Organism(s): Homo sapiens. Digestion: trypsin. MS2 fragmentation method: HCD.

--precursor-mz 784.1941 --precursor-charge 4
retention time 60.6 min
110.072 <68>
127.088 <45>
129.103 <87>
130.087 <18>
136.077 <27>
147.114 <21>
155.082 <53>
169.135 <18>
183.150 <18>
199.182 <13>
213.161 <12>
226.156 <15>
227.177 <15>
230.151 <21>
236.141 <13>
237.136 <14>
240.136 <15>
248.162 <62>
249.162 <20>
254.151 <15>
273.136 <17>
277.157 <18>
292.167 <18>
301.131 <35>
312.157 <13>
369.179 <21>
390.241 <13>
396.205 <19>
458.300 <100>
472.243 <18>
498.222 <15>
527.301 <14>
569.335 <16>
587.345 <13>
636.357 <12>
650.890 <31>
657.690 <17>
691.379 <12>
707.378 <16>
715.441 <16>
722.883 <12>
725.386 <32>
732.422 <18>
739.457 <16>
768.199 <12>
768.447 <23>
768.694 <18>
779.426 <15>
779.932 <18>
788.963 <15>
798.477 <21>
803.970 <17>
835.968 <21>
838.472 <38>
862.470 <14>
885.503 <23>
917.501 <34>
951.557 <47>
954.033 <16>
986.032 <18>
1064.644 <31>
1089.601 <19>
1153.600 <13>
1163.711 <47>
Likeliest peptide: GPVDEKVIILVHYLLYKYQM[Oxidation]KEPITK, probability 99%
Elemental formula: C148H237N33O39S
Calculated monoisotopic mass: 3132.7297 Da
Share of listed intensity explained: 93%
Protein match: Melanoma-associated antigen B10 (MAGEB10, Q96LZ2)
Position in protein: 109-134
Protein's organism: Homo sapiens
Neutral mass: 3132.747 Da
Residues whose order the peaks leave open: G1-P2, K6-V7, Y16-K17, Y18-Q19, P23-I24
Marked peaks: 147.114 y1 | 248.162 y2 | 458.300 y4 | 587.345 y5 | 715.441 y6 | 862.470 y7 | 1153.600 y9 | 722.883 y11²⁺ | 779.426 y12²⁺ | 835.968 y13²⁺ | 917.501 y14²⁺ | 986.032 y15²⁺ | 657.690 y15³⁺ | 155.082 b2 | 254.151 b3 | 369.179 b4 | 498.222 b5 | 725.386 b7 | 838.472 b8 | 951.557 b9 | 1064.644 b10 | 1163.711 b11 | 650.890 b12²⁺ | 732.422 b13²⁺ | 788.963 b14²⁺ | 129.103 y1-H2O | 130.087 y1-NH3 | 230.151 y2-H2O | 569.335 y5-H2O | 798.477 y7-CH4SO | 1089.601 y9-CH4SO | 803.970 y13-CH4SO²⁺ | 885.503 y14-CH4SO²⁺ | 954.033 y15-CH4SO²⁺ | 236.141 b3-H2O | 707.378 b7-H2O | 127.088 a2 | 226.156 a3 | 768.199 prec-CH4SO⁴⁺ | 779.932 prec-NH3⁴⁺ | 199.182 internal II-CO | 213.161 internal VI | 227.177 internal II | 237.136 internal VH | 249.162 internal YL-CO | 273.136 internal HY-CO | 277.157 internal YL | 292.167 internal YK | 301.131 internal HY | 312.157 internal PVD | 390.241 internal YLL | 472.243 internal VDEK | 527.301 internal HYLL | 110.072 H immonium | 136.077 Y immonium | 768.447 prec-CH4SO⁴⁺ M+1 | 768.694 prec-CH4SO⁴⁺ M+2